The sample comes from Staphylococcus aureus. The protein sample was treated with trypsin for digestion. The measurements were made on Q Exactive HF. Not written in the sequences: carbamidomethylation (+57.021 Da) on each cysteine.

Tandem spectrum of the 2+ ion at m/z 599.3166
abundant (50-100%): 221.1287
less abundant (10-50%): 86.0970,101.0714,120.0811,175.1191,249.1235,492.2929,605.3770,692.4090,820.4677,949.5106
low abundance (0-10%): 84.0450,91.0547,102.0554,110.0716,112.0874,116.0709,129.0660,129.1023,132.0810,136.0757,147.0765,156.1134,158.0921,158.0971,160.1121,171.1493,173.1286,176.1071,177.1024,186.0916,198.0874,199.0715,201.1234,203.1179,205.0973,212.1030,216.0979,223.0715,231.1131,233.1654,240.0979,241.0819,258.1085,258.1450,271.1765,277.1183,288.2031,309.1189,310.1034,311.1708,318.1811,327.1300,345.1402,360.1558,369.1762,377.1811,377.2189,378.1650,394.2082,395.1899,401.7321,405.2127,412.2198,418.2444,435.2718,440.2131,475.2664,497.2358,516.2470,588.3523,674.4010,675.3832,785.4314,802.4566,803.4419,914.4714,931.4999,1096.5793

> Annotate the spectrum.
175.1191 [y1]; 288.2031 [y2]; 435.2718 [y3]; 492.2929 [y4]; 605.3770 [y5]; 692.4090 [y6]; 820.4677 [y7]; 949.5106 [y8]; 1096.5793 [y9]; 249.1235 [b2]; 378.1650 [b3]; 158.0921 [y1-NH3]; 271.1765 [y2-NH3]; 418.2444 [y3-NH3]; 588.3523 [y5-NH3]; 674.4010 [y6-H2O]; 675.3832 [y6-NH3]; 802.4566 [y7-H2O]; 803.4419 [y7-NH3]; 401.7321 [y7-H2O^2]; 931.4999 [y8-H2O]; 231.1131 [b2-H2O]; 360.1558 [b3-H2O]; 221.1287 [a2]; 173.1286 [internal-SI-CO]; 177.1024 [internal-GF-CO]; 198.0874 [internal-QS-H2O]; 201.1234 [internal-SI]; 205.0973 [internal-GF]; 216.0979 [internal-QS]; 240.0979 [internal-EQ-H2O]; 258.1085 [internal-EQ]; 258.1450 [internal-SIG]; 277.1183 [internal-FE]; 318.1811 [internal-IGF]; 327.1300 [internal-EQS-H2O]; 345.1402 [internal-EQS]; 405.2127 [internal-SIGF]; 84.0450 [E-H2O immonium]; 86.0970 [L/I immonium]; 101.0714 [Q immonium]; 102.0554 [E immonium]; 112.0874 [R-NH3 immonium]; 120.0811 [F immonium]

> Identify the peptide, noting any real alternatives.
TFEQSIGFLR [99%]

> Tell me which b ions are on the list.
b2 and b3.

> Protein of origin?
RNA-binding transcriptional accessory protein (AS572_13410, A0AAP7YS78), residues 535 to 544; it is shared, with other genes numbering 14.